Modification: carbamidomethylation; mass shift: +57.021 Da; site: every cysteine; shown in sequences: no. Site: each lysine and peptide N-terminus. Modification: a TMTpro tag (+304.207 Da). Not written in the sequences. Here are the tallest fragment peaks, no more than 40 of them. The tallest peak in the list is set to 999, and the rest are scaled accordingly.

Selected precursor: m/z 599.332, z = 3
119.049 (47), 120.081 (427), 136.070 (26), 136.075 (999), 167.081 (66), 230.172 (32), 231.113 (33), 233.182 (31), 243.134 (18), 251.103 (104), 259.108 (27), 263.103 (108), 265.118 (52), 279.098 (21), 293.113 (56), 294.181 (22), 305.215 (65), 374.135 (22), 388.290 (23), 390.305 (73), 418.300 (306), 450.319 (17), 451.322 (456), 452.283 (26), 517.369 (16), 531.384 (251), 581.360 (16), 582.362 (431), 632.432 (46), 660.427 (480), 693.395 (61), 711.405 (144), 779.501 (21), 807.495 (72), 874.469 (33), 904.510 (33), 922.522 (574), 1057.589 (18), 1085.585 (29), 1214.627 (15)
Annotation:
m/z 451.322: y(1) +K
m/z 582.362: y(2) +M
m/z 711.405: y(3) +E
m/z 874.469: y(4) +Y
m/z 418.300: b(1) +I
m/z 531.384: b(2) +L
m/z 660.427: b(3) +E
m/z 807.495: b(4) +F
m/z 922.522: b(5) +D
m/z 1085.585: b(6) +Y
m/z 1214.627: b(7) +E
m/z 693.395: y(3)-H2O
m/z 904.510: b(5)-H2O
m/z 390.305: a(1)
m/z 632.432: a(3)
m/z 779.501: a(4)
m/z 1057.589: a(6)
m/z 243.134: int LE
m/z 251.103: int DY-CO
m/z 263.103: int FD
m/z 265.118: int YE-CO
m/z 279.098: int DY
m/z 293.113: int YE
m/z 120.081: Imm-F
m/z 136.075: Imm-Y
m/z 305.215: tag ion
Proposed peptide: ILEFDYEMK
How sure: 99%
Chemical formula: C71[13C]14H132N12[15N]4O23S; Cleavages seen: 8 of 8; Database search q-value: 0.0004; Organism: Homo sapiens; Neutral mass: 1794.974 Da; Order taken from the database: none

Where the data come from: Taxon: Homo sapiens. Sample details: material: cells. Proteins were cut into peptides with trypsin. Note that fragmentation was by HCD.